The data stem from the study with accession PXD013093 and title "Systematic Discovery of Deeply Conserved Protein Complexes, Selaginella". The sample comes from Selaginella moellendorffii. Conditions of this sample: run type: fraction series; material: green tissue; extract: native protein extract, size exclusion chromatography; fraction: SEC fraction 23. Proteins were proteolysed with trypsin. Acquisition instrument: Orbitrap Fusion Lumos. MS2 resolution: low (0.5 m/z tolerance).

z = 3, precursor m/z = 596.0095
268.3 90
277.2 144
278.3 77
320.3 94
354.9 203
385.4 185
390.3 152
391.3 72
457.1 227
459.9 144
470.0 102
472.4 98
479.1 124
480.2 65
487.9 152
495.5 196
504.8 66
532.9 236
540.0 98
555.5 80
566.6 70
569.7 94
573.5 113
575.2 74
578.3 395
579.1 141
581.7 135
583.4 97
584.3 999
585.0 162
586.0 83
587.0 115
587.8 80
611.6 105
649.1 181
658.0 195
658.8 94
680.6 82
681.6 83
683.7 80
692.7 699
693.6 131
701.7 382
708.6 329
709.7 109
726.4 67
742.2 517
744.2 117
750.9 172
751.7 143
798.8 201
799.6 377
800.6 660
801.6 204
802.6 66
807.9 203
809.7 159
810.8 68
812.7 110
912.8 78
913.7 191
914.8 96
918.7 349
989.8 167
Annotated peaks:
ion	m/z
y5	611.6
y6	708.6
y7	809.7
y8(2+)	479.1
y10(2+)	579.1
y12(2+)	658.0
y13(2+)	701.7
y14(2+)	750.9
y15(2+)	807.9
b4	385.4
b5	472.4
b6	573.5
b11(2+)	540.0
y13-H2O(2+)	692.7
b3-H2O	268.3
b6-H2O	555.5
y6 M+1	709.7
y7 M+1	810.8
Candidate sequences:
  ATIVSTGSIM(ox)TPPLLIR | 0.99
Mods: oxidation on M10
Elemental formula: C79H140N20O24S
Theoretical neutral mass: 1785.0070 Da
Error: -0.2 ppm
Intensity explained: 29%
Neutral mass: 1785.007 Da
Stretches of unproven order: A1-T2, S8-I9, P13-R17